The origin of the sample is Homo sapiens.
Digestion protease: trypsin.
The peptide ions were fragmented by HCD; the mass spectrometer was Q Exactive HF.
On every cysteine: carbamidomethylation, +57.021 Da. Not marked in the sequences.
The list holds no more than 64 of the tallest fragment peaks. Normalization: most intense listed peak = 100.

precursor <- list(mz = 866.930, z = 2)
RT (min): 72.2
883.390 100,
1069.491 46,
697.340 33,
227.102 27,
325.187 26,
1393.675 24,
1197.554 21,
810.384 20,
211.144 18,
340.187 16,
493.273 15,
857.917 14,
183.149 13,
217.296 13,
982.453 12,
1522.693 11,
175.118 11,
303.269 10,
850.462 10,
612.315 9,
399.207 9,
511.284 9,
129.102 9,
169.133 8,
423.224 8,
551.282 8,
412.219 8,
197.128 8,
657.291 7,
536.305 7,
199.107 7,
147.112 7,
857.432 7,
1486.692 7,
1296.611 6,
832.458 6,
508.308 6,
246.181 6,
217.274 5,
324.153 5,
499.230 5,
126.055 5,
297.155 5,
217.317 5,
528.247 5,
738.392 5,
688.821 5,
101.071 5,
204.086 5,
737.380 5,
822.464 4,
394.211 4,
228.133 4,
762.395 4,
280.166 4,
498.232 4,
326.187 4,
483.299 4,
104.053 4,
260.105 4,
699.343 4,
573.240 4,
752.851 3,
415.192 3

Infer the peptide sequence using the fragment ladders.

The precursor is at m/z 866.930, its charge is 2+, and its neutral mass is 1731.845 Da.

The y series is read from the C-terminus and starts from water plus a proton (19.018):
y1 175.118: +156.100 = R
y3 399.207: +224.089 = a gap that fits H + S (order open)
y4 528.247: +129.040 = E
y5 657.291: +129.044 = E
y7 883.390: +226.099 = a gap that fits E + P (order open)
y8 982.453: +99.063 = V
y9 1069.491: +87.038 = S
y10 1197.554: +128.063 = Q
y11 1296.611: +99.057 = V
y12 1393.675: +97.064 = P
Step from the last y ion to MH+: 339.18 = a gap, not read here

Stepping through the b ions from the N-terminus, beginning from a proton (1.007):
b2 211.144: +210.137 = a gap that fits L/I + P (order open)
b3 340.187: +129.043 = E
b5 536.305: +196.118 = a gap that fits P + V (order open)
b? 850.462: +314.157 = a gap that fits K + W, or Q + W (order open)

Together the steps give [210.137 Da]EPVQSV[226.099 Da]EE[224.089 Da]R, with each open stretch written as its mass.

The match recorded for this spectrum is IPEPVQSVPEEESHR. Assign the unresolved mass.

210.137 = IP (calculated 210.137)
226.099 = PE (calculated 226.095)
224.089 = SH (calculated 224.091)
Its calculated mass is 1731.843 Da, and the precursor gives 1731.845.

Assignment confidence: near certain
Identified fragments: 101.071 [Imm-Q] | 169.133 [internal PV-CO] | 175.118 [y1] | 183.149 [a2] | 197.128 [internal PV] | 199.107 [internal PE-CO] | 211.144 [b2] | 227.102 [internal PE] | 228.133 [internal VQ] | 324.153 [internal PEP] | 325.187 [internal PVQ] | 340.187 [b3] | 399.207 [y3] | 412.219 [internal PVQS] | 423.224 [internal PEPV] | 508.308 [a5] | 511.284 [internal PVQSV] | 528.247 [y4] | 536.305 [b5] | 551.282 [internal PEPVQ] | 657.291 [y5] | 688.821 [y12-NH3++] | 697.340 [y12++] | 752.851 [y13-H2O++] | 810.384 [y14++] | 822.464 [a8] | 832.458 [b8-H2O] | 850.462 [b8] | 857.917 [p-H2O++] | 883.390 [y7] | 982.453 [y8] | 1069.491 [y9] | 1197.554 [y10] | 1296.611 [y11] | 1393.675 [y12] | 1522.693 [y13]